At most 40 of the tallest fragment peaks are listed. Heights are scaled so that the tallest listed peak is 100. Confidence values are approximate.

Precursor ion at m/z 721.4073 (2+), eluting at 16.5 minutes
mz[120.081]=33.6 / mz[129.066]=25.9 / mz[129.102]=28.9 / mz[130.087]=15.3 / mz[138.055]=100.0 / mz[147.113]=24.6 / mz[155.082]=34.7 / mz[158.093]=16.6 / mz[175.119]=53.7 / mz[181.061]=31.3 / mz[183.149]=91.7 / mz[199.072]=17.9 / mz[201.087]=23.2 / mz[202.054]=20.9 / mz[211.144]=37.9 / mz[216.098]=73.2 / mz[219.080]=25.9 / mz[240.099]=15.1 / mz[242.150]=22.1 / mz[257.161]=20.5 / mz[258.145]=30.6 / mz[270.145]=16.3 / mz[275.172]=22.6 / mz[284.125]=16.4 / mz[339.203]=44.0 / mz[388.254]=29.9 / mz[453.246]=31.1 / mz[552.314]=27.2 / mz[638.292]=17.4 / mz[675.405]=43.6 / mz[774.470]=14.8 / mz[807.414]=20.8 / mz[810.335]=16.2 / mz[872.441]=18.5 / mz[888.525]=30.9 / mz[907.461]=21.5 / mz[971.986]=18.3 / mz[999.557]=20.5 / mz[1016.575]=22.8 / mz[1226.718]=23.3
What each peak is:
- 147.113: y1 +K
- 275.172: y2 +Q
- 388.254: y3 +L
- 675.405: y6 +STV
- 774.470: y7 +V
- 888.525: y8 +N
- 1016.575: y9 +Q
- 1226.718: y11 +PL
- 216.098: b2 +SQ
- 129.102: y1-H2O
- 130.087: y1-NH3
- 257.161: y2-H2O
- 258.145: y2-NH3
- 999.557: y9-NH3
- 199.072: b2-NH3
- 339.203: internal-QPL
- 453.246: internal-PLQN
- 552.314: internal-PLQNV
Peptide call: SQPLQNVSTVLQK [0.99]
PTMs: none
Formula: C62H108N18O21
Calculated monoisotopic mass: 1440.7936 Da
Precursor error: +4.4 ppm
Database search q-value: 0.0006
Protein's organism: Homo sapiens
Neutral mass: 1440.800 Da
Residues whose order the peaks leave open: S1-Q2, P3-L4, S8-V10

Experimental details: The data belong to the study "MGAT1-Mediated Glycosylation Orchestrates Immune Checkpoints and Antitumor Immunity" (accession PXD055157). Organism(s): Homo sapiens. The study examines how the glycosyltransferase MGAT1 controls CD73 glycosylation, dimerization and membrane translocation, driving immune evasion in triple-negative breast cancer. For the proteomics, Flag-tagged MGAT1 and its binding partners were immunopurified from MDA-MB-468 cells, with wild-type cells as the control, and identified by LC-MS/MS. Conditions of this sample: strain: MDA-MB-468; material: cell lysate; extract: anti-Flag immunopurification, on-bead digest. Digestion protease: trypsin. Mass spectrometer: Q Exactive Plus. Fragmentation method: HCD.